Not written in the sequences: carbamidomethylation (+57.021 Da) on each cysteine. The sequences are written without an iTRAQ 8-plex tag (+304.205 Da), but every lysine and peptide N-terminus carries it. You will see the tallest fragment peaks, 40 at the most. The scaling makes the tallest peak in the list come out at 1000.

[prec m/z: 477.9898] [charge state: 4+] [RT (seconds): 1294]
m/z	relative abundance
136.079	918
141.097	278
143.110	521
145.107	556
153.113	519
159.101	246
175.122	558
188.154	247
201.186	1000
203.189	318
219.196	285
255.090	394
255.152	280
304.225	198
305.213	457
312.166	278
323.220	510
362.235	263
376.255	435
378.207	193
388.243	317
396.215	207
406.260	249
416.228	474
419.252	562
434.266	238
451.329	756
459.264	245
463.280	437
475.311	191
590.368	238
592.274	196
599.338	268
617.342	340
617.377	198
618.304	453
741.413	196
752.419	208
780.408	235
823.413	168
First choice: TGPGYATPLEAMSGPR
Estimated confidence: 0.90
Modifications: only the fixed ones
Chemical formula: C76[13C]7H133N22[15N]O26S
Share of listed intensity explained: 19%
Bond coverage: 5 of 15
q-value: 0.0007
Precursor neutral mass: 1907.930 Da
Stretches of unproven order: P3-Y5, A6-E10, A11-M12, S13-R16
Annotation:
305.213,intact tag
312.166,y3-NH3
406.260,b1
416.228,y4
463.280,b2
599.338,b4-H2O
618.304,y6
780.408,b5

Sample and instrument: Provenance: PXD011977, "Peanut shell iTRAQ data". Species sampled: Arachis hypogaea. Conditions of this sample: run type: fraction series; material: shell; extract: high-pH reversed-phase peptide fraction; itraq channels: mixed treatment conditions. enzyme=trypsin. Run on TripleTOF 5600.